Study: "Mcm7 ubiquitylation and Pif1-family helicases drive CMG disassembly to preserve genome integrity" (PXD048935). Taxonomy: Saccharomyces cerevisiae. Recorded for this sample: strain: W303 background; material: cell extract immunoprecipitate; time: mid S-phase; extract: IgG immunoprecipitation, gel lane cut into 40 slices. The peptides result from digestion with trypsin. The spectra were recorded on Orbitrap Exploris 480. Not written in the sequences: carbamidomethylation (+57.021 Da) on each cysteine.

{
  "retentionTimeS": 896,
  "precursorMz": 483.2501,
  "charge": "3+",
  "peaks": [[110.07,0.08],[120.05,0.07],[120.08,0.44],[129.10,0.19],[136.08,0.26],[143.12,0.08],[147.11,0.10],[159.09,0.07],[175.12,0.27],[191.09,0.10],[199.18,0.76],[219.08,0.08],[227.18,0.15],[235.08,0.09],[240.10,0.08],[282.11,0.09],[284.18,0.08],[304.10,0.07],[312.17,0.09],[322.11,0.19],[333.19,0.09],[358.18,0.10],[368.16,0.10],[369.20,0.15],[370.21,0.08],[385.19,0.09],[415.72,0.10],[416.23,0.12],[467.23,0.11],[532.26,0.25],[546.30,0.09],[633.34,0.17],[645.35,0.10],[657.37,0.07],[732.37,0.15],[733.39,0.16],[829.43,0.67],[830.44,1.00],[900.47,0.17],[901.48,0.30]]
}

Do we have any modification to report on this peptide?
Yes. Reportable: oxidation on M5.

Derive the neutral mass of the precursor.
1446.728 Da [(m/z − 1.00728) × 3].

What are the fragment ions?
{"175.12": "y1", "312.17": "y2", "369.20": "y3", "532.26": "y4", "645.35": "y5", "732.37": "y6", "829.43": "y7", "900.47": "y8", "227.18": "b2", "358.18": "y6-NH3++", "199.18": "a2", "191.09": "internal M(ox)A-CO", "219.08": "internal M(ox)A", "235.08": "internal SM(ox)", "304.10": "internal SSM(ox)-H2O", "322.11": "internal SSM(ox)", "110.07": "Imm-H", "136.08": "Imm-Y"}

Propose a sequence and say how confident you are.
IISSM(ox)APSIYGHR 99%

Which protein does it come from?
DNA replication licensing factor MCM2 (MCM2, P29469), residues 497 to 509.

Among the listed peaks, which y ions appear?
y1, y2, y3, y4, y5, y6, y7 and y8.

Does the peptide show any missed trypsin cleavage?
The peptide contains none.